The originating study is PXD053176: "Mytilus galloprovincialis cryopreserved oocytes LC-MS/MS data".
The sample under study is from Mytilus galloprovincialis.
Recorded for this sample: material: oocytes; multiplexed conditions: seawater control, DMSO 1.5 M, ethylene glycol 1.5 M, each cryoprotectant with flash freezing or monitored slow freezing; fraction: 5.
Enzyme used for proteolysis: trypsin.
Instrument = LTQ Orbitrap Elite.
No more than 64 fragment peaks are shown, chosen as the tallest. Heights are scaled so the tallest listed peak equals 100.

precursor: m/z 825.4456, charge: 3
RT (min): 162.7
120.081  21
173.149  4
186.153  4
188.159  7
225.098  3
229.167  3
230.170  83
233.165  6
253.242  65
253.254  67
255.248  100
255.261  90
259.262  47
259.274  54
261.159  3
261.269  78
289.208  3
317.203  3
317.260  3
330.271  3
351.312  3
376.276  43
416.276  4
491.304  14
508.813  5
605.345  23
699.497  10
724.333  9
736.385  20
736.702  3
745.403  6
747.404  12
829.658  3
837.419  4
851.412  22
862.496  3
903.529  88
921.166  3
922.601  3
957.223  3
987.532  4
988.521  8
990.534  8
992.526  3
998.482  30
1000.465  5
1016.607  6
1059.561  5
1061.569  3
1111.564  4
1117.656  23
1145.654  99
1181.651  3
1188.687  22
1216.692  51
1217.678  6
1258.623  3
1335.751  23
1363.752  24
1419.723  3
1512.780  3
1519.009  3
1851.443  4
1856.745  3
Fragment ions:
376.28: y1 +K(tmt)
491.30: y2 +D
605.35: y3 +N
736.39: y4 +M
851.41: y5 +D
998.48: y6 +F
1111.56: y7 +I
1258.62: y8 +F
317.20: b1 +(tmt)-S
903.53: b4 +K(tmt)ND
1016.61: b5 +L
508.81: b5^2
1145.65: b6 +E
1216.69: b7 +A
1363.75: b8 +F
289.21: a1
1117.66: a6
120.08: imm(F)
230.17: intact tag
Putative IDs:
#1 (tmt)-SK(tmt)NDLEAFIFDMNDK(tmt) - confident
Molecular formula: C102[13C]12H179N22[15N]3O33S; Calculated mass: 2473.3131 Da; Mass error: +0.7 ppm; Intensity explained: 44%; Protein match: Hypoxia up-regulated protein 1 (MGAL_10B092176B, A0A8B6D5X1); Measured neutral mass: 2473.315 Da; Stretches of unproven order: K2-D4